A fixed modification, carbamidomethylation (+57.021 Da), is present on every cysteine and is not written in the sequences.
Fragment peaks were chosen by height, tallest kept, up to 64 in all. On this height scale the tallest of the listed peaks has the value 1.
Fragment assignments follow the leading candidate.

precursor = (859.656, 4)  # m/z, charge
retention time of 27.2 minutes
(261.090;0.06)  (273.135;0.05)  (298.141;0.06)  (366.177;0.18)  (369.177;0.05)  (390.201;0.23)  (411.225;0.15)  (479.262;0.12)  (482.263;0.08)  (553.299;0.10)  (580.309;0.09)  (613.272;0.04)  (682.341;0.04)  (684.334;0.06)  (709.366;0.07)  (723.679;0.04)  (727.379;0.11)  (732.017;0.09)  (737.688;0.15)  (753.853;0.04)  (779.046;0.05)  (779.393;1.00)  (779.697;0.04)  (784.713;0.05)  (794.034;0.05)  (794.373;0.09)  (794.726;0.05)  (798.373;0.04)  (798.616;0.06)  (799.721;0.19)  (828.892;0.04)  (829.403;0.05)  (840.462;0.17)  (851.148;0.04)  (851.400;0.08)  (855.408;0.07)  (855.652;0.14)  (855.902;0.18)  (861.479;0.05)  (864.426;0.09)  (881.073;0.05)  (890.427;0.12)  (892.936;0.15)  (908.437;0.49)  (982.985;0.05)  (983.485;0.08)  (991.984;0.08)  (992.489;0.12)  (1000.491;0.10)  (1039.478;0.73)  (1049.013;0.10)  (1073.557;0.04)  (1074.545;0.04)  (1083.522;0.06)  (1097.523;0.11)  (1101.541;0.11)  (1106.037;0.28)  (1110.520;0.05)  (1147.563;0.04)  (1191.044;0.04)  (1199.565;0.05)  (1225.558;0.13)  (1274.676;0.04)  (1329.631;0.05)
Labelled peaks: 411.23 (y3+ +YTK) | 482.26 (y4+ +A) | 553.30 (y5+ +A) | 682.34 (y6+ +E) | 779.39 (y7+ +P) | 390.20 (y7++) | 908.44 (y8+ +E) | 1039.48 (y9+ +M) | 1225.56 (y10+ +W) | 366.18 (b3+ +VEH) | 479.26 (b4+ +L) | 580.31 (b5+ +T) | 727.38 (b6+ +F) | 840.46 (b7+ +I) | 1000.49 (b8+ +C) | 1101.54 (b9+ +T) | 864.43 (b15++) | 892.94 (b16++ +G) | 991.98 (b18++ +PT) | 1049.01 (b19++ +N) | 1106.04 (b20++ +N) | 737.69 (b20+++) | 799.72 (b21+++ +W) | 890.43 (y8-H2O+) | 709.37 (b6-H2O+) | 1083.52 (b9-H2O+) | 982.99 (b18-H2O++) | 1097.52 (b20-NH3++) | 261.09 (int(ME)) | 298.14 (int(PEA)) | 369.18 (int(PEAA)) | 613.27 (int(PTNNW)) | 983.49 (b18-H2O++ isotope) | 992.49 (b18++ isotope)
Ranking:
  VEHLTFICTPNKTDAGPTNNWMEPEAAYTK (confident, 99%)
Formula: C151H227N39O49S2 | Calculated monoisotopic mass: 3434.5911 Da | Share of listed intensity explained: 76% | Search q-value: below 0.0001 | Protein match: Phosphoenolpyruvate carboxykinase [GTP] (pckG, Q1DCV2)

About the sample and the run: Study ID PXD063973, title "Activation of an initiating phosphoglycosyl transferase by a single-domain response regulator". Species sampled: Myxococcus xanthus DK 1622. The sample: strain: DK1622 background; material: cells. Proteins were proteolysed with trypsin. Measured on Orbitrap Exploris 480 (HCD).